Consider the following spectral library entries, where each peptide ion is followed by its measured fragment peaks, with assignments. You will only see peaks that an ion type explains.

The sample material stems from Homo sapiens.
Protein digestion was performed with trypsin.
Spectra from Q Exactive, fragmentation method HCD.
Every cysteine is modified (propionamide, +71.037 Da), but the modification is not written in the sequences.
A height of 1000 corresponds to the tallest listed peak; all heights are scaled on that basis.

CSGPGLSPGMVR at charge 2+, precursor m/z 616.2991
Peak: 86.10 / 824 imm. L/I
Peak: 127.09 / 97 int. GP-CO
Peak: 147.06 / 449 a1
Peak: 155.08 / 198 int. GP
Peak: 173.13 / 238 int. LS-CO
Peak: 175.12 / 457 y1
Peak: 183.11 / 158 int. LS-H2O
Peak: 201.12 / 244 int. LS
Peak: 212.10 / 128 int. GPG
Peak: 234.09 / 333 a2
Peak: 262.09 / 240 b2
Peak: 268.16 / 84 int. PGL
Peak: 301.10 / 172 b3-H2O
Peak: 319.11 / 253 b3
Peak: 355.20 / 68 int. PGLS
Peak: 457.25 / 300 y9++
Peak: 476.76 / 64 y10-H2O++
Peak: 542.28 / 91 y5-NH3
Peak: 559.30 / 786 y5
Peak: 646.34 / 1000 y6
Peak: 759.42 / 204 y7
Peak: 816.44 / 321 y8
Peak: 913.49 / 544 y9
Peak: 970.52 / 661 y10
Peak: 1057.55 / 219 y11
ID confidence: 0.99